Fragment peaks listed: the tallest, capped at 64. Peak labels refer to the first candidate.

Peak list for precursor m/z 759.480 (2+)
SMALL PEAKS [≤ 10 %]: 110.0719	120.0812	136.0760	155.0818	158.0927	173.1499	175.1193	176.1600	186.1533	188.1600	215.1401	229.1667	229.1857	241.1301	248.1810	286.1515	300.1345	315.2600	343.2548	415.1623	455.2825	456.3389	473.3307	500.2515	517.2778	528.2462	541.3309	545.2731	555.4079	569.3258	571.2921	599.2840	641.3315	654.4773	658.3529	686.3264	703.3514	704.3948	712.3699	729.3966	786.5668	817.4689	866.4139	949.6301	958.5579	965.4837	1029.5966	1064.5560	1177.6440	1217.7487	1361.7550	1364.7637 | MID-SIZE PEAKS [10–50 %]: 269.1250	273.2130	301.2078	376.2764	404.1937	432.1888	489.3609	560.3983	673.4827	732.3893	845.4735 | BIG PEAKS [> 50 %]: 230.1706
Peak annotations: 376.2764 (y1 +K[TMT6plex]); 489.3609 (y2 +I); 560.3983 (y3 +A); 673.4827 (y4 +I); 786.5668 (y5 +L); 949.6301 (y6 +Y); 1217.7487 (y9 +PGN); 301.2078 (b1 +[TMT6plex]-A); 455.2825 (b3 +PG); 569.3258 (b4 +N); 732.3893 (b5 +Y); 845.4735 (b6 +L); 958.5579 (b7 +I); 1029.5966 (b8 +A); 273.2130 (a1); 541.3309 (a4); 704.3948 (a5); 269.1250 (int PGN); 432.1888 (int PGNY); 545.2731 (int PGNYL); 658.3529 (int PGNYLI); 136.0760 (immonium Y); 230.1706 (tag ion)
Proposed peptides:
#1 [TMT6plex]-APGNYLIAIK[TMT6plex]	0.99
Mods: a TMT 6/10/11-plex tag on the N-terminus and a TMT 6/10/11-plex tag on K10
Elemental formula: C66[13C]8H122N14[15N]2O17
Calculated mass: 1516.9383 Da
Matched intensity: 67%
Cleavages seen: 8 of 9
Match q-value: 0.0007
Protein: Filamin-C (Flnc, Q8VHX6)
Specificity: one end was not made by the enzyme
Order taken from the database: P2-G3

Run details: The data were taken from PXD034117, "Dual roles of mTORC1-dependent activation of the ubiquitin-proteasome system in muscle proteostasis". The origin of the sample is Mus musculus. Sample conditions: material: skeletal muscle. The proteins underwent trypsin digestion. Measurements were performed with Q Exactive HF as the instrument.